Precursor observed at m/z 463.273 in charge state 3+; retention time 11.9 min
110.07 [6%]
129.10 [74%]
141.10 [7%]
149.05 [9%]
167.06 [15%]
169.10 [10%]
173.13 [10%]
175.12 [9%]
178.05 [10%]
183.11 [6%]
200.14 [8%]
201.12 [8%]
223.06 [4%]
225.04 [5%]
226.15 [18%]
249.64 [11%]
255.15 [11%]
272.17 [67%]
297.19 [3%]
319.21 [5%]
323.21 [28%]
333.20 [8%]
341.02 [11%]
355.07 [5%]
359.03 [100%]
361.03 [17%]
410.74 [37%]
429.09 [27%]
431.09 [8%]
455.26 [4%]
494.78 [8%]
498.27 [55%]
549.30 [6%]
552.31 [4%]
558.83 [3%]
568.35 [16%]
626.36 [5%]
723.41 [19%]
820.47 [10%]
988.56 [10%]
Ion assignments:
175.12 → y1
272.17 → y2
498.27 → y4
249.64 → y4²⁺
626.36 → y5
723.41 → y6
820.47 → y7
410.74 → y7²⁺
988.56 → y9
494.78 → y9²⁺
201.12 → b2
568.35 → b6
333.20 → b7²⁺
558.83 → b11²⁺
255.15 → y2-NH3
183.11 → b2-H2O
173.13 → a2
141.10 → int(PA-CO)
169.10 → int(PA)
200.14 → int(AK)
226.15 → int(KP)
297.19 → int(AKP)
323.21 → int(PPK)
549.30 → int(PPKPE)
Suggested sequence: LSAKPAPPKPEPR (confidence 99%)
Modified residues: none | Chemical formula: C63H106N18O17 | Calculated mass: 1386.7983 Da | Explained intensity: 55% | Bonds covered: 8 of 12 | Source protein: High mobility group nucleosome-binding domain-containing protein 4 (HMGN4, O00479) | Organism: Homo sapiens | Neutral mass: 1386.797 Da

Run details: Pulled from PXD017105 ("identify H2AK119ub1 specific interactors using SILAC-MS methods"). The sample under study is from Homo sapiens. Conditions of this sample: strain: HEK293T; material: nuclear extract pull-down; extract: mononucleosome pull-down, in-gel digest; bait: H2AK119ub1 mononucleosome and unmodified H2A mononucleosome mixed. Proteins were subjected to digestion with trypsin. Measured on Q Exactive (HCD).